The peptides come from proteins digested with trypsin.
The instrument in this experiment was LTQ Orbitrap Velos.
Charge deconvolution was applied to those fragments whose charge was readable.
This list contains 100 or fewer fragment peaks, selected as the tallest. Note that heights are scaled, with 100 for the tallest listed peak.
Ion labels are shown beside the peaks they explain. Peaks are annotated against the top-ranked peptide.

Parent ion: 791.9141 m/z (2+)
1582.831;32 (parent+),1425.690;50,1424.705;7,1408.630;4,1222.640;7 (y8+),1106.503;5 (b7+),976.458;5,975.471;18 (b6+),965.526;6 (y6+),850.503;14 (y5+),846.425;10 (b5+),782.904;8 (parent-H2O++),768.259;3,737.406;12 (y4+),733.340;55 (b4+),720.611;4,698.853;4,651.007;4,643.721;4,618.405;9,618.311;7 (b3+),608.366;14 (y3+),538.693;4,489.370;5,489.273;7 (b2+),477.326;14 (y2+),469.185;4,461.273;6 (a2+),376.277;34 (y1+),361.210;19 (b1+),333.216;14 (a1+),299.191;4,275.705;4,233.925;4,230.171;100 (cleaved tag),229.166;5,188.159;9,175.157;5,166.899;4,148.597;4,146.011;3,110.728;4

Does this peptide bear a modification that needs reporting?
Yes, the peptide is modified: a TMT 6/10/11-plex tag on the N-terminus and a TMT 6/10/11-plex tag on K9.

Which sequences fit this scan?
- (tmt)-MQEDIEMTK(tmt) (0.99)

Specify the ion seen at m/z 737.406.
m/z 737.406 is assigned as y4+, that is, the last 4 residues (EMTK), charge 1+.